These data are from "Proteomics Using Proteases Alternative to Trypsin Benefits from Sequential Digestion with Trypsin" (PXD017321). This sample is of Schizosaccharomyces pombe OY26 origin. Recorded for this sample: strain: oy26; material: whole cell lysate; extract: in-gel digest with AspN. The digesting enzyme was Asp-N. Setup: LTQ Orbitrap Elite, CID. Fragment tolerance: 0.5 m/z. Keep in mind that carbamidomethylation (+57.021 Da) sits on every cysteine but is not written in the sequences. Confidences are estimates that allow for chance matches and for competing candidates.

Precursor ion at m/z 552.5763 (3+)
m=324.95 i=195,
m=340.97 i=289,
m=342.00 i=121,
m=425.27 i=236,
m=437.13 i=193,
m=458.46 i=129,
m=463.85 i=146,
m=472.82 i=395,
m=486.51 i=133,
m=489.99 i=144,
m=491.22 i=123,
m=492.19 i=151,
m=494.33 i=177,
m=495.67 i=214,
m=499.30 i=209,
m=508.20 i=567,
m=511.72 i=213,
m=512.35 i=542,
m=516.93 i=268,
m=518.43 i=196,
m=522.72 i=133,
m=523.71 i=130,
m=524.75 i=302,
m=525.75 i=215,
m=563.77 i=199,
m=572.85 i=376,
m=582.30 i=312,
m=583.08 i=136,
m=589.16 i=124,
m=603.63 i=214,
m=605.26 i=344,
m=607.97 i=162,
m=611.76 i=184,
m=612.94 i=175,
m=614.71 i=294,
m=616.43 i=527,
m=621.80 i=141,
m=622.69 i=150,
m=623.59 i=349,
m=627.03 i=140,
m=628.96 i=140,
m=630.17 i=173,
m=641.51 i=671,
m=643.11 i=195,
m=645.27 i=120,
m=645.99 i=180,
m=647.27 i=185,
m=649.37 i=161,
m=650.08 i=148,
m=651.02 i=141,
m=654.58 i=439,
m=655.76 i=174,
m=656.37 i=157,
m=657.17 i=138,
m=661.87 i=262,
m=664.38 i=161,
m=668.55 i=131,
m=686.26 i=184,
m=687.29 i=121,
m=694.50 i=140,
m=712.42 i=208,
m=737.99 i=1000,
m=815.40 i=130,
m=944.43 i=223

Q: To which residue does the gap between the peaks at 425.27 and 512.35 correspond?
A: For a gap of 87.08, the match is serine (S), with residue mass 87.03.

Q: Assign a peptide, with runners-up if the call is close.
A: DLRGDEEEAESSRY
Confidence: 99%

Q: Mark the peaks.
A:
y3: 425.27
b8^2+: 472.82
y4-H2O: 494.33
b9^2+: 508.20
y4: 512.35
b10^2+: 572.85
b11^2+: 616.43
y5: 641.51
y6: 712.42
b13^2+: 737.99
b7: 815.40
b8: 944.43

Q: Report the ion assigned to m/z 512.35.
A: Ion: y4. m/z: 512.35. Corresponds to the last 4 residues (SSRY), charge 1+.

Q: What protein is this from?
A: Probable eukaryotic translation initiation factor 5 (tif5, Q09689), residues 222 to 235.

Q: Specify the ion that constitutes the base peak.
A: The ion b13^2+ gives the peak at m/z 737.99; it corresponds to the first 13 residues (DLRGDEEEAESSR), charge 2+.